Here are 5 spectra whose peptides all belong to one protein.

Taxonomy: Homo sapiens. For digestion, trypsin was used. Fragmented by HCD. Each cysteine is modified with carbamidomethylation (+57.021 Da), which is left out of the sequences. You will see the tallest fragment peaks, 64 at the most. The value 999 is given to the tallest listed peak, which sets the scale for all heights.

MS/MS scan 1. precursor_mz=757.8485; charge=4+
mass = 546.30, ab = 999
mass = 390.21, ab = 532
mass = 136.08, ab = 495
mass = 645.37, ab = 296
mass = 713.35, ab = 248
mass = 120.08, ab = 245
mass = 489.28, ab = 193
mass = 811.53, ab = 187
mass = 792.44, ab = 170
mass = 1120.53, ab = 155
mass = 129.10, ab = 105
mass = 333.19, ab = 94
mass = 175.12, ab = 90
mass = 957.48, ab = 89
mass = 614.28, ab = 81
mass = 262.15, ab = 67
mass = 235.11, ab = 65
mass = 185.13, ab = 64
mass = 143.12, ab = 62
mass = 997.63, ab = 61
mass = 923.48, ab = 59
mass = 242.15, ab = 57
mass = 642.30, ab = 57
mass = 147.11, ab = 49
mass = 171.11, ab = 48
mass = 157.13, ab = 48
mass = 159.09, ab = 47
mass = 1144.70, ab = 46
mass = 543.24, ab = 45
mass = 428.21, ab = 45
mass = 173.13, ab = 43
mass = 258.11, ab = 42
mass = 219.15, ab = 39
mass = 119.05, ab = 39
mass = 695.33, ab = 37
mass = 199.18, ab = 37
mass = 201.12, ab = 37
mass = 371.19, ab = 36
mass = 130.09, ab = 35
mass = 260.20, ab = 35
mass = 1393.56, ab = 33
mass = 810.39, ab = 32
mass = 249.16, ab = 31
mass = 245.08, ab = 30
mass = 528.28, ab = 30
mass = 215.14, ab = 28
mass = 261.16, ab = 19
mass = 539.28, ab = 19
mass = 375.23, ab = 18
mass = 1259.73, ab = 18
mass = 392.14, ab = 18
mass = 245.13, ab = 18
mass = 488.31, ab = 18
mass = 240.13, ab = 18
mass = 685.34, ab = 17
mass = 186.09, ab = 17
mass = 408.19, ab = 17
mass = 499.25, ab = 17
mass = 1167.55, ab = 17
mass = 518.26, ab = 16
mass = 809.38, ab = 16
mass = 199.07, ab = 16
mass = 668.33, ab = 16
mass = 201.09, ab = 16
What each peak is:
ion	m/z
y1	175.12
y2	262.15
y3	333.19
y4	390.21
y5	489.28
y6	546.30
y7	645.37
y8	792.44
y9	923.48
y11	1167.55
b2	171.11
b3	242.15
b5	428.21
b6	499.25
b7	614.28
b8	713.35
b10	957.48
b11	1120.53
y2-NH3	245.13
y6-H2O	528.28
b8-H2O	695.33
a2	143.12
EA internal	201.09
YA internal	235.11
DE internal	245.08
AGE internal	258.11
EFD internal	392.14
PFY internal	408.19
imm. F	120.08
imm. Y	136.08
Candidate sequences:
  AVAGEADVPFYYASGSEFDEMFVGVGASR	0.99

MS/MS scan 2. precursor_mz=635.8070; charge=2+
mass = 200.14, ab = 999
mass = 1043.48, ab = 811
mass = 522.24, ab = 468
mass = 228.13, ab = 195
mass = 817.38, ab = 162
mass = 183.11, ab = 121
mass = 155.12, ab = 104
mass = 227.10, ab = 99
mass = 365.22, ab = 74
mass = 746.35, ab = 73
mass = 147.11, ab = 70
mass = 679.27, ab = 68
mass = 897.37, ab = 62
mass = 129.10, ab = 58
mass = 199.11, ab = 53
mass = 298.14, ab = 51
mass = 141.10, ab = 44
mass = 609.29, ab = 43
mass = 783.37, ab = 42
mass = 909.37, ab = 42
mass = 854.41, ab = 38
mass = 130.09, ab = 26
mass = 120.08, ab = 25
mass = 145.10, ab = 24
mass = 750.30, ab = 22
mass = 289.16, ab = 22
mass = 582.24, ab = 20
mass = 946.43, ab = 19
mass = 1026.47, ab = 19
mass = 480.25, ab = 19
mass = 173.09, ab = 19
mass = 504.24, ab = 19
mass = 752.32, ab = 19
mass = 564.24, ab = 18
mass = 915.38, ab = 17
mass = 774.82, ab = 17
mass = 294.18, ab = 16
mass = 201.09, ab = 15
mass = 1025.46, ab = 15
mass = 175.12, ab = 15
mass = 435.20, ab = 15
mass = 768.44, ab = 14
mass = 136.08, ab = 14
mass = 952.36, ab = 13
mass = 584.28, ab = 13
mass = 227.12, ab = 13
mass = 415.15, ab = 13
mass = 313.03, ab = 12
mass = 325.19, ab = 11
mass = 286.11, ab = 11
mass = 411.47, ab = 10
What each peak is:
ion	m/z
y1	147.11
y2	294.18
y3	365.22
y4	480.25
y5	609.29
y6	746.35
y7	817.38
y8	946.43
y9	1043.48
y9(2+)	522.24
b2	228.13
b3	325.19
y1-H2O	129.10
y1-NH3	130.09
y9-H2O	1025.46
a2	200.14
EA-CO internal	173.09
PE-CO internal	199.11
EA internal	201.09
PE internal	227.10
PEA internal	298.14
PEAH internal	435.20
PEAHQ(+0.98) internal	564.24
PEAHQ(+0.98)D internal	679.27
imm. F	120.08
y9-H2O iso1	1026.47
Candidate sequences:
  NIPEAHQ(+0.98)DAFK	0.99

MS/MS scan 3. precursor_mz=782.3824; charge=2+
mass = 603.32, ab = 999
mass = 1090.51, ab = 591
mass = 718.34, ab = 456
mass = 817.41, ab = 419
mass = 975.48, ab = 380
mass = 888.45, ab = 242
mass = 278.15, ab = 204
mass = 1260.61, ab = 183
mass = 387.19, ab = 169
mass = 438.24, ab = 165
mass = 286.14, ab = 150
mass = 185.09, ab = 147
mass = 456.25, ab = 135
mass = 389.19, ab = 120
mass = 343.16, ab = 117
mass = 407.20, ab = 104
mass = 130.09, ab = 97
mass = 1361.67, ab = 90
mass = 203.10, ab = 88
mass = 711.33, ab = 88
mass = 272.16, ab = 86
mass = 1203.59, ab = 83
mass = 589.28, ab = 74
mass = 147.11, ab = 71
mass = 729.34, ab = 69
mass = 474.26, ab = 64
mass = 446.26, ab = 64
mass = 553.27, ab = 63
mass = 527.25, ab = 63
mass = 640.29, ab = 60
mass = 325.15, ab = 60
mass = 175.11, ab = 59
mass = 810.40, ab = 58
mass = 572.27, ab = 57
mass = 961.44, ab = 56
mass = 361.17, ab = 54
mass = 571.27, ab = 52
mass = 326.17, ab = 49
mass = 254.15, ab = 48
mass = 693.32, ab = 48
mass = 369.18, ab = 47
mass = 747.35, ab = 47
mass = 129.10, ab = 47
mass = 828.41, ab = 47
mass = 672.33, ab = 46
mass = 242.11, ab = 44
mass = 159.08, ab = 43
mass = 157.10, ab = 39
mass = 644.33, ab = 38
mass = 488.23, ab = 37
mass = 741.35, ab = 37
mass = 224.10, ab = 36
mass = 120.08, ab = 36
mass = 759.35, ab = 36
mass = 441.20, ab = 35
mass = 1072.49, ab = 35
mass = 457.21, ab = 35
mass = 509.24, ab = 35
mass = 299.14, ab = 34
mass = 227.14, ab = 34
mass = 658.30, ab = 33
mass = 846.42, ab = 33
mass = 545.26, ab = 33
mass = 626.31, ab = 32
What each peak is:
ion	m/z
y1	147.11
y2	278.15
y3	407.20
y5	603.32
y6	718.34
y7	817.41
y8	888.45
y9	975.48
y10	1090.51
y11	1203.59
y12	1260.61
y13	1361.67
b2	203.10
b4	361.17
b6	589.28
b8	747.35
b9	846.42
b10	961.44
y1-H2O	129.10
y1-NH3	130.09
y3-H2O	389.19
y10-H2O	1072.49
y13-H2O(2+)	672.33
b2-H2O	185.09
b3-H2O	286.14
b4-H2O	343.16
b5-H2O	456.25
b6-H2O	571.27
b7-H2O	658.30
b8-H2O	729.34
b9-H2O	828.41
a2	175.11
TG internal	159.08
TGL-H2O internal	254.15
TGL internal	272.16
PVQ(+0.98) internal	326.17
TGLD internal	387.19
DPVQ(+0.98) internal	441.20
PVQ(+0.98)M internal	457.21
Candidate sequences:
  TTTGLDSAVDPVQ(+0.98)MK	0.99

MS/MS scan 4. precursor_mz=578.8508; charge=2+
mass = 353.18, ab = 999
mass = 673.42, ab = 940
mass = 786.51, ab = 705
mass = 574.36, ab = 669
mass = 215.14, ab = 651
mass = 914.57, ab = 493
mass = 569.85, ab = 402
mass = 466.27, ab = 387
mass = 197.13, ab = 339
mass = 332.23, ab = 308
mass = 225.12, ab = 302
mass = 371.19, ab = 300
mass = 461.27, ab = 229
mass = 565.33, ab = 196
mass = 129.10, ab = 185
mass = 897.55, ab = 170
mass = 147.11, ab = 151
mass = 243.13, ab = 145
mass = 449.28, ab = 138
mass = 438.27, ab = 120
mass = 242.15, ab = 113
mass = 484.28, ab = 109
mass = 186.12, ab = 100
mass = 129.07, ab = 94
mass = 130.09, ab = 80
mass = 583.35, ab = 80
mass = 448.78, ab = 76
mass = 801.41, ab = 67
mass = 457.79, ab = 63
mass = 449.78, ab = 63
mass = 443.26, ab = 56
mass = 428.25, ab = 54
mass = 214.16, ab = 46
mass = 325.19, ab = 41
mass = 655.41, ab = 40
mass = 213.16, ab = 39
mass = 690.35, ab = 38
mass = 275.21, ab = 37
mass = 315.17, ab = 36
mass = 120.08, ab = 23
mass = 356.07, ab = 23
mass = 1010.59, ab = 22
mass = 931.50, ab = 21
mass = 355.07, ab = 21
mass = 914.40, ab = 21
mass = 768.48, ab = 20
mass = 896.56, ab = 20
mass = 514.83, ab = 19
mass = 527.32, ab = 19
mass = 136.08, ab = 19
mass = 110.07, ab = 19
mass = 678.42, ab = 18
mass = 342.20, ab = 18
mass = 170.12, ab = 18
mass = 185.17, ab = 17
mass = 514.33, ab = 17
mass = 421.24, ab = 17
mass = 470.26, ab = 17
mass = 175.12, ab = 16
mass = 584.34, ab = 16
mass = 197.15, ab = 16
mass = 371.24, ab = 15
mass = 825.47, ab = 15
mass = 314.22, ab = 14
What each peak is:
ion	m/z
y1	147.11
y2	275.21
y3	332.23
y4	461.27
y5	574.36
y6	673.42
y7	786.51
y8	914.57
y8(2+)	457.79
y9(2+)	514.33
b2	243.13
b3	371.19
b4	484.28
b5	583.35
b7	825.47
b9	1010.59
y1-H2O	129.10
y1-NH3	130.09
y3-H2O	314.22
y4-H2O	443.26
y6-H2O	655.41
y8-H2O	896.56
y8-NH3	897.55
y8-H2O(2+)	448.78
b2-H2O	225.12
b3-H2O	353.18
b4-H2O	466.27
b5-H2O	565.33
b6-H2O	678.42
a2	215.14
prec-H2O(2+)	569.85
IV-CO internal	185.17
GK internal	186.12
IV internal	213.16
IQ-CO internal	214.16
IQ internal	242.15
EGK internal	315.17
VLE internal	342.20
LEGK internal	428.25
y9(2+) iso1	514.83
Candidate sequences:
  EIQIVLEGKK	0.99

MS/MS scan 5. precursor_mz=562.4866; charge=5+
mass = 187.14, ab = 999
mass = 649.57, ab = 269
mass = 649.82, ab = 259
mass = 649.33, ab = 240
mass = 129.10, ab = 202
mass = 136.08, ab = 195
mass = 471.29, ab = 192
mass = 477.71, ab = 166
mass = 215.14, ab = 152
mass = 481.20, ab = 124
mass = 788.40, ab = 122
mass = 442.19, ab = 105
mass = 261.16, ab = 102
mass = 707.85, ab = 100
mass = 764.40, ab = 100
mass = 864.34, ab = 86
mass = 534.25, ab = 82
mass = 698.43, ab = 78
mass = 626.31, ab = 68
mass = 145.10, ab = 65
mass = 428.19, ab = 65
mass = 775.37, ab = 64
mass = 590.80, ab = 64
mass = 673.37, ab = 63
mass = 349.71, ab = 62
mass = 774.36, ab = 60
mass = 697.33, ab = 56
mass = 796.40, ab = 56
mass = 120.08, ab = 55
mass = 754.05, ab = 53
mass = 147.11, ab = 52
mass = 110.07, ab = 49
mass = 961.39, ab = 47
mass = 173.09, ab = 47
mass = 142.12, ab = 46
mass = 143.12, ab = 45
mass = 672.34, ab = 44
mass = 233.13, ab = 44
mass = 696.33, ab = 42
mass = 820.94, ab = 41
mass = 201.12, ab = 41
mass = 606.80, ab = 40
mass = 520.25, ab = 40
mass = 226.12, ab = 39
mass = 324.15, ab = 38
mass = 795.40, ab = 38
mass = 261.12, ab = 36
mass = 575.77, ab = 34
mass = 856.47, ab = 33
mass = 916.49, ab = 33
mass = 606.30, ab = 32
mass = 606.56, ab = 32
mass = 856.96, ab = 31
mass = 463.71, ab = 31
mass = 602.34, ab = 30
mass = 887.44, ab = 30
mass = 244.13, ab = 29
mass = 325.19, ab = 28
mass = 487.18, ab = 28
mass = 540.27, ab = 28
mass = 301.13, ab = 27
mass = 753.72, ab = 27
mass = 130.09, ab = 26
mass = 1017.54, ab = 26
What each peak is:
ion	m/z
y1	147.11
y2	261.16
y4	471.29
y5	602.34
y6	673.37
y7	788.40
y8	916.49
y9	1017.54
y11(2+)	672.34
y12(2+)	707.85
y13(2+)	764.40
y14(2+)	820.94
y15(2+)	856.47
y20(3+)	753.72
b2	215.14
y1-H2O	129.10
y1-NH3	130.09
y2-NH3	244.13
b11-H2O(2+)	575.77
a2	187.14
TA-CO internal	145.10
TA internal	173.09
YH internal	301.13
PIN internal	325.19
imm. H	110.07
imm. Y	136.08
y20(3+) iso1	754.05
Candidate sequences:
  TITAYHESGHAIIAYYTKDAMPINK	0.99

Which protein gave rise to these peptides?
ATP-dependent zinc metalloprotease YME1L1 (YME1L1, Q96TA2).

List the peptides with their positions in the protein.
NIPEAHQDAFK (259-269), TTTGLDSAVDPVQMK (320-334), AVAGEADVPFYYASGSEFDEMFVGVGASR (391-419), TITAYHESGHAIIAYYTKDAMPINK (594-618), EIQIVLEGKK (760-769).

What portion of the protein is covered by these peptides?
90 of 773 residues covered (12%).